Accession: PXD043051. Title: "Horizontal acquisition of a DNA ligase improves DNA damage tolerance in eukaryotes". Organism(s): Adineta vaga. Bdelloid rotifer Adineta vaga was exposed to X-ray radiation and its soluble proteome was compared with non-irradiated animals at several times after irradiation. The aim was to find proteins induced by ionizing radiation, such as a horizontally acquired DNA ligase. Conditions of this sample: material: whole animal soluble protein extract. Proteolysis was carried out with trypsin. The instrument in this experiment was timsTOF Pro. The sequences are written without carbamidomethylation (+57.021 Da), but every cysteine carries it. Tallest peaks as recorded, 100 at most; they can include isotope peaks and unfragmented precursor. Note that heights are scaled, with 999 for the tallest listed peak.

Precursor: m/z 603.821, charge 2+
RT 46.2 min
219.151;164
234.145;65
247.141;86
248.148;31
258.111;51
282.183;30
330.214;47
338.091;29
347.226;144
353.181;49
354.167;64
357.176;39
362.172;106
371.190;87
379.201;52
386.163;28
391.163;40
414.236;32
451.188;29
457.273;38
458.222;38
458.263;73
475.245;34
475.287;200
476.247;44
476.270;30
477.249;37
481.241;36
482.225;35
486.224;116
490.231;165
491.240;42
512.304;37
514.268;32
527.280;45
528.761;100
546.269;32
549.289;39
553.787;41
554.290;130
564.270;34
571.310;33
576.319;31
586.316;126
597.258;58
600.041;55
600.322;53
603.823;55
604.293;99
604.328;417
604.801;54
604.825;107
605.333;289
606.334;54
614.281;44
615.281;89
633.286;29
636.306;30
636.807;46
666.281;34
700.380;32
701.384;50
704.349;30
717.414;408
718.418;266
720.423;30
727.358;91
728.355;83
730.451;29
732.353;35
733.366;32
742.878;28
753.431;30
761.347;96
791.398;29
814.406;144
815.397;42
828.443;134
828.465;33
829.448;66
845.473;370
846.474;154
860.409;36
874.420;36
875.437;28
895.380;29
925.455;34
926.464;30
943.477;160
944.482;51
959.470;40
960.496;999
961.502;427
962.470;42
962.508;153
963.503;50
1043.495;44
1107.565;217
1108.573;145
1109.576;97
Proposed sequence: VFDQIEQISK, probability 0.99
Mods: none; Molecular formula: C54H87N13O18; Calculated mass: 1205.6292 Da; Matched intensity: 61%; Neutral mass: 1205.627 Da; Order taken from the database: I5-E6, S9-K10
Interpreted peaks:
m/z 960.496: y8
m/z 961.502: y8+i
m/z 717.414: y6
m/z 845.473: y7
m/z 718.418: y6+i
m/z 1107.565: y9
m/z 475.287: y4
m/z 490.231: b4
m/z 219.151: a2
m/z 943.477: y8-NH3
m/z 846.474: y7+i
m/z 962.508: y8+2i
m/z 1108.573: y9+i
m/z 347.226: y3
m/z 828.443: y7-NH3
m/z 554.290: y9^2
m/z 586.316: y5-H2O
m/z 362.172: b3
m/z 1109.576: y9+2i
m/z 371.190: int QIE
m/z 247.141: b2
m/z 458.263: y4-NH3
m/z 829.448: y7-NH3+i
m/z 234.145: y2
m/z 603.823: precursor^2
m/z 944.482: y8-NH3+i
m/z 963.503: y8+3i
m/z 353.181: int QIE-H2O
m/z 1043.495: b9-NH3
m/z 491.240: b4+i
m/z 391.163: int FDQ
m/z 357.176: int DQI
m/z 458.222: int EQIS
m/z 457.273: y4-H2O
m/z 860.409: b7
m/z 732.353: b6
m/z 700.380: y6-NH3
m/z 414.236: y7-H2O^2